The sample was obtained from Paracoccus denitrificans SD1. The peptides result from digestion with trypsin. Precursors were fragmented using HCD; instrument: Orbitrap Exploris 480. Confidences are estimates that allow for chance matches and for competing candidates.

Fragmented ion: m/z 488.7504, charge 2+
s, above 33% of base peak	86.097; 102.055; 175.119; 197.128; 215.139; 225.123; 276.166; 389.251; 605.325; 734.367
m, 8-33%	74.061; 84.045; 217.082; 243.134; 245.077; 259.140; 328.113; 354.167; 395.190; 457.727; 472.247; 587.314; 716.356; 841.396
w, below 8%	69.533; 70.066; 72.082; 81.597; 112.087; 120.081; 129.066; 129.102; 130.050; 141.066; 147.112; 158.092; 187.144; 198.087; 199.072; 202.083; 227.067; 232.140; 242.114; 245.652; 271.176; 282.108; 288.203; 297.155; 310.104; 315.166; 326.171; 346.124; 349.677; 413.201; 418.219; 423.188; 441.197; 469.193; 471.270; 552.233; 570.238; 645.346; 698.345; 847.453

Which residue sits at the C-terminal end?
R = arginine.

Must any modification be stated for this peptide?
No modification to report.

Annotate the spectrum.
m/z 175.12: y1 +R
m/z 276.17: y2 +T
m/z 389.25: y3 +I
m/z 245.65: y4²⁺ +T
m/z 605.33: y5 +D
m/z 734.37: y6 +E
m/z 847.45: y7 +L
m/z 243.13: b2 +EL
m/z 158.09: y1-NH3
m/z 259.14: y2-NH3
m/z 587.31: y5-H2O
m/z 716.36: y6-H2O
m/z 225.12: b2-H2O
m/z 354.17: b3-H2O
m/z 469.19: b4-H2O
m/z 570.24: b5-H2O
m/z 102.06: a1
m/z 215.14: a2
m/z 199.07: internal-DT-H2O
m/z 217.08: internal-DT
m/z 227.07: internal-ED-H2O
m/z 245.08: internal-ED
m/z 328.11: internal-EDT-H2O
m/z 346.12: internal-EDT
m/z 74.06: T immonium
m/z 84.05: E-H2O immonium
m/z 86.10: L/I immonium
m/z 112.09: R-NH3 immonium

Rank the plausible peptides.
ELEDTITR
Probability: 99%
Lower-ranked matches: none in contention

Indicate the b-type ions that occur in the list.
b2.

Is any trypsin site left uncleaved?
No missed sites.

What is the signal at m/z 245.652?
The peak at m/z 245.652 is assigned to y4²⁺, which represents the last 4 residues (TITR), charge 2+.

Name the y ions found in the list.
y1, y2, y3, y4, y5, y6 and y7.